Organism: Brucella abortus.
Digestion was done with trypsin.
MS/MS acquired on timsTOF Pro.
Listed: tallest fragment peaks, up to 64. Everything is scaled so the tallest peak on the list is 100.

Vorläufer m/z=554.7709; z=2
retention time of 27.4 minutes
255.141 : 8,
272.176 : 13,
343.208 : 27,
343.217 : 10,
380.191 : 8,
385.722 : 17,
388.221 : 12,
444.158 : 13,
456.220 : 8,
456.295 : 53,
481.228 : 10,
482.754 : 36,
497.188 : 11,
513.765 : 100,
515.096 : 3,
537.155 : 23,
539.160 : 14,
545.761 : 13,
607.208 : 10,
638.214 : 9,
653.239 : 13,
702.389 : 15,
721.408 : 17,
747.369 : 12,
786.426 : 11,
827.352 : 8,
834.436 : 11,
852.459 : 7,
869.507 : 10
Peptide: QMM(ox)M(ox)VLAPR
How sure: favoured, 75%
Alternatives: QM(ox)MM(ox)VLAPR [outside chance, 20%]
Taxon: Brucella abortus | Neutral mass: 1107.527 Da
Marked peaks for the leading candidate: 272.176 -> y2 +PR | 343.208 -> y3 +A | 456.295 -> y4 +L | 702.389 -> y6 +M(ox)V | 653.239 -> b5 | 255.141 -> y2-NH3 | 537.155 -> b4-NH3 | 545.761 -> precursor-H2O^2+